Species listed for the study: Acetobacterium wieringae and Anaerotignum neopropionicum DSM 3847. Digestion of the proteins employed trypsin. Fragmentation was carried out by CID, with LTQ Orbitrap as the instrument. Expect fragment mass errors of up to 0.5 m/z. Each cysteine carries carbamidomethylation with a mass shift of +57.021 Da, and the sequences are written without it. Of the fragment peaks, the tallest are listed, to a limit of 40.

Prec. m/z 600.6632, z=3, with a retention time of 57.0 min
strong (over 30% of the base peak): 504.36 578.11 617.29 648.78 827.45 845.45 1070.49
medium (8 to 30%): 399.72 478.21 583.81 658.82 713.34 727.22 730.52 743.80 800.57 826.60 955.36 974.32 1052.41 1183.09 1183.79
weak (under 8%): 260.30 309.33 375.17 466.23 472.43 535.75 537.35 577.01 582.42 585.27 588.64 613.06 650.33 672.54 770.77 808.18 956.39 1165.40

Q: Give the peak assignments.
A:
260.30 → y2+
309.33 → y5++
375.17 → y3+
466.23 → b5-H2O+
478.21 → b9++
504.36 → y4+
535.75 → b10++
537.35 → y9++
617.29 → y5+
648.78 → b12++
658.82 → y11++
713.34 → b13++ or y6-NH3+
727.22 → b7+
730.52 → y6+
743.80 → y13++
770.77 → b14++
800.57 → y14++
826.60 → b8+
827.45 → b15++
845.45 → y7+
955.36 → b9+
956.39 → b9+ isotope
974.32 → y8+
1052.41 → b10-H2O+
1070.49 → b10+
1183.79 → b11+

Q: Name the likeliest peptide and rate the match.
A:
- ISIGLENVEDIIEDLK: 99%